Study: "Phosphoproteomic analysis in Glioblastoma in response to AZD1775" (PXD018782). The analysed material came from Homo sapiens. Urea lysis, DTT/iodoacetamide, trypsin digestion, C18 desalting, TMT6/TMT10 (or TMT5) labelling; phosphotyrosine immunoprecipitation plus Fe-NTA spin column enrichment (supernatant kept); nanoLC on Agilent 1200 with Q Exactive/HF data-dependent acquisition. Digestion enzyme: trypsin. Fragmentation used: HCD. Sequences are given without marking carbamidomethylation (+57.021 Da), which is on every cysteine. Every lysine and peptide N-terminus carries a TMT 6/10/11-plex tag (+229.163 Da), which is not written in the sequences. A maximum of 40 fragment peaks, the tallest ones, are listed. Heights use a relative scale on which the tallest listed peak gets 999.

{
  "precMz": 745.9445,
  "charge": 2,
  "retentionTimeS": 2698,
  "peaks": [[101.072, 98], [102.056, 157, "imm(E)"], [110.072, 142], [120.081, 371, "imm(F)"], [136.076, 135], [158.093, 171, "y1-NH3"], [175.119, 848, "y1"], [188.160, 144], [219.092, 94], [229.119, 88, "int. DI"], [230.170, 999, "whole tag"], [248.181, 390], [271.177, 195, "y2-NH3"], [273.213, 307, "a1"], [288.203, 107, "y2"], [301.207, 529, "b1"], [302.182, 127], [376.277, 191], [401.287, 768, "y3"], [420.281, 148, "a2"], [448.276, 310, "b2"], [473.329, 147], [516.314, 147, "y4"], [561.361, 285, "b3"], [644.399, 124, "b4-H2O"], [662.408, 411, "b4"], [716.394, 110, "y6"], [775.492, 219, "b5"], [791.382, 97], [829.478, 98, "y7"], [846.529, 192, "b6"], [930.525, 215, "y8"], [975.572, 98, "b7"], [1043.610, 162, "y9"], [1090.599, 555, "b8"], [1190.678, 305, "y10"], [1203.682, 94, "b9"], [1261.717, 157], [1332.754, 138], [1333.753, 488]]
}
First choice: AFLTLAEDILR (firm)
Mods: only the fixed ones; Elemental formula: C66[13C]4H116N15[15N]O19; Cleavages seen: 10 of 10; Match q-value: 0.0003; Source protein: Ras-related protein Rab-10 (RAB10, P61026); Position in protein: 162-172; Residues the ladder does not order: none